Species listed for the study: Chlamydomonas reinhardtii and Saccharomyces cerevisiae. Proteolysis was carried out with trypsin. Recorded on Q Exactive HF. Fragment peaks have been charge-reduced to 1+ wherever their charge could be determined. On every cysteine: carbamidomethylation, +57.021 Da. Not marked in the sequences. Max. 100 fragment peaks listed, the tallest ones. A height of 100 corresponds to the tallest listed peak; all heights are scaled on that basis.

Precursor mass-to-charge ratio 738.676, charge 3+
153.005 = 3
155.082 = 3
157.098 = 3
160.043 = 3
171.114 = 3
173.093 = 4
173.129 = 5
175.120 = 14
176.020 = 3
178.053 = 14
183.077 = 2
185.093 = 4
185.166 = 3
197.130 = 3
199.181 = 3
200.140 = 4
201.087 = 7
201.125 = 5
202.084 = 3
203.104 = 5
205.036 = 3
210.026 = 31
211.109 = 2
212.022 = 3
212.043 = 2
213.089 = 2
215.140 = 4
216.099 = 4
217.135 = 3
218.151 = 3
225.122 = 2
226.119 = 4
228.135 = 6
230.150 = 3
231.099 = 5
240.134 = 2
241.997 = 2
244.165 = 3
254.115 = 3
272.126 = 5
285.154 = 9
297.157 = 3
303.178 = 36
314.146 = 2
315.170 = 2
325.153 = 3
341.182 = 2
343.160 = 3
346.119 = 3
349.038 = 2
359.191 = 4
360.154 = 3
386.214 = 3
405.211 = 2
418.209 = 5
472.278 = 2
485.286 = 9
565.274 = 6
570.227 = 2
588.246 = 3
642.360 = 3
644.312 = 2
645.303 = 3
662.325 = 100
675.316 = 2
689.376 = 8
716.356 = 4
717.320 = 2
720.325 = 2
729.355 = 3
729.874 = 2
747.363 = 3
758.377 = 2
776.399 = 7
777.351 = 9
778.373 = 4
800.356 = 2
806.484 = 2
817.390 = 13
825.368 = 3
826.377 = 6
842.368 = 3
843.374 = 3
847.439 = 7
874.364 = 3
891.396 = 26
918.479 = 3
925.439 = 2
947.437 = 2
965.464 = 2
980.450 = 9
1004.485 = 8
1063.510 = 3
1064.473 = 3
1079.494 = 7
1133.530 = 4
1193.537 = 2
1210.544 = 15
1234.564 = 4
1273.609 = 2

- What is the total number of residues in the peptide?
  Residue count: 18.

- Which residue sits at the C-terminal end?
  It is arginine (R).

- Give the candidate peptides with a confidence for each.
    TKEICNAYTELNDPFDQR (prob. 0.99)

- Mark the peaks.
  175.120 y1 | 303.178 y2 | 418.209 y3 | 565.274 y4 | 662.325 y5 | 777.351 y6 | 891.396 y7 | 1004.485 y8 | 1133.530 y9 | 1234.564 y10 | 230.150 b2 | 359.191 b3 | 472.278 b4 | 817.390 b7 | 980.450 b8 | 1210.544 b10 | 825.368 b14^2 | 644.312 y5-H2O | 645.303 y5-NH3 | 874.364 y7-NH3 | 341.182 b3-H2O | 800.356 b7-NH3 | 1064.473 b9-NH3 | 185.093 internal-DP-CO | 200.140 internal-LN-CO | 203.104 internal-TE-CO | 213.089 internal-DP | 228.135 internal-LN | 231.099 internal-TE | 343.160 internal-LND | 346.119 internal-CNA | 360.154 internal-DPF